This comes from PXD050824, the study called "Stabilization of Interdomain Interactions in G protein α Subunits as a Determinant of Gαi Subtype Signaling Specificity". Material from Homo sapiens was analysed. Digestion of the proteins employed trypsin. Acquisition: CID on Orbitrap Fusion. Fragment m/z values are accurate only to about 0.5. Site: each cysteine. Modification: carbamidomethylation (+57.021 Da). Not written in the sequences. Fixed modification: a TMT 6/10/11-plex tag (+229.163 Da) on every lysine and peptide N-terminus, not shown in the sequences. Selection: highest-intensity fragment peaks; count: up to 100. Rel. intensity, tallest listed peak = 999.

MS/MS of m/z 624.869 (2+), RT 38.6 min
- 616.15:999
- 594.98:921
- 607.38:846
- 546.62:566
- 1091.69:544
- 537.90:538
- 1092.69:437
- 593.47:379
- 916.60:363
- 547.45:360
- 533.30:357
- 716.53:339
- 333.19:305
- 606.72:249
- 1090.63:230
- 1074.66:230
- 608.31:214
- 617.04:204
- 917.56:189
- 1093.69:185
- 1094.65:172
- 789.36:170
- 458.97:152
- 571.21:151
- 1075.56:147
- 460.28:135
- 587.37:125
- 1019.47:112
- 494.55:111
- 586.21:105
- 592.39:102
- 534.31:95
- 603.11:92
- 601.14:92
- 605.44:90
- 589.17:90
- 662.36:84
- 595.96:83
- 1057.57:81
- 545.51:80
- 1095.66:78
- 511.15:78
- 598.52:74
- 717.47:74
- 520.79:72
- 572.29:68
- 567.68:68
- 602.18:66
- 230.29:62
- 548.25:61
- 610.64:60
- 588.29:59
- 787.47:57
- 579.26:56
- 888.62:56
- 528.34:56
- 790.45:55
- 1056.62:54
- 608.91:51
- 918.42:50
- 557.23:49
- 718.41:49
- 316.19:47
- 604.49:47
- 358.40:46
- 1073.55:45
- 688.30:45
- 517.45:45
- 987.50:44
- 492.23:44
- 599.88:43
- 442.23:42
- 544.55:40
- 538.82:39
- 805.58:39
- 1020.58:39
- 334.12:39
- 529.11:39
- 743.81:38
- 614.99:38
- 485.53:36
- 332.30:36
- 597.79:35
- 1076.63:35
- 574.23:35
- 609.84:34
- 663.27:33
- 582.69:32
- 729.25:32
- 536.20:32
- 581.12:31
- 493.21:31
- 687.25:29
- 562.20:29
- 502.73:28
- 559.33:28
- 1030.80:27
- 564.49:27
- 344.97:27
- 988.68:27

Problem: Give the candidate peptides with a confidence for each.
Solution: KEAEASR - 98%

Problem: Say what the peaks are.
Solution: y3-NH3 (316.19) | y3 (333.19) | b4++ (458.97) | b5++ (494.55) | y5 (533.30) | y5 iso1 (534.31) | b6++ (537.90) | b1 (587.37) | b1 iso1 (588.29) | prec-H2O++ (616.15) | y6 (662.36) | y6 iso1 (663.27) | b2 (716.53) | b2 iso1 (717.47) | b3 (787.47) | a4 (888.62) | b4 (916.60) | b4 iso1 (917.56) | b6-H2O (1056.62) | b6-NH3 (1057.57) | b6 (1074.66) | b6 iso1 (1075.56)

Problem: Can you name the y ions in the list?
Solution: y3, y5 and y6.

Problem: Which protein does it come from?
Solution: Unconventional myosin-XVIIIa (MYO18A, Q92614), residues 1893 to 1899.